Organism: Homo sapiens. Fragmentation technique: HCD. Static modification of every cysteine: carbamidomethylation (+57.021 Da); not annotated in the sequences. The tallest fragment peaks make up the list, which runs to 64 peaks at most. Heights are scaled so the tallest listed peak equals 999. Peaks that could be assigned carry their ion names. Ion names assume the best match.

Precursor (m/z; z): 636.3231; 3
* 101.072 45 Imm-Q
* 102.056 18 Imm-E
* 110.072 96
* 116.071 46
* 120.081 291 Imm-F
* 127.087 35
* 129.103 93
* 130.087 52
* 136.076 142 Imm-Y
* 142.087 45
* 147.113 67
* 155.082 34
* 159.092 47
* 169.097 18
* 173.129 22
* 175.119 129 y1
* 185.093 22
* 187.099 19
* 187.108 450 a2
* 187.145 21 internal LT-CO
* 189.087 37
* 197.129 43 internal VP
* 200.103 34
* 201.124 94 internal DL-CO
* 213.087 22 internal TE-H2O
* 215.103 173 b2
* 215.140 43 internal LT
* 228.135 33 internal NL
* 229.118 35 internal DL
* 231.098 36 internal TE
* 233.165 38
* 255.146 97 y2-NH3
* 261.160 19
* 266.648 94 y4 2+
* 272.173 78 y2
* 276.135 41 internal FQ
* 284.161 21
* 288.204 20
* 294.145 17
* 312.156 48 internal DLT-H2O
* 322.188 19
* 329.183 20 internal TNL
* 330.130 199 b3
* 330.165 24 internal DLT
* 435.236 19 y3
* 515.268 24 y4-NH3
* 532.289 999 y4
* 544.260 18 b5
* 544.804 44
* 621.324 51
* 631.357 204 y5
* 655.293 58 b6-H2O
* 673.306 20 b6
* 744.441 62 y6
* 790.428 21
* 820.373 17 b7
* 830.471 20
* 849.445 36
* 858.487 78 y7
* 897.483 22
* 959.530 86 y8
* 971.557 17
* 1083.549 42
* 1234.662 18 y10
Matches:
* N(deam)VDLTEFQTNLVPYPR - secure
Elemental formula: C86H131N21O28
Backbone bonds with an ion: 13 of 15
Neutral mass: 1905.947 Da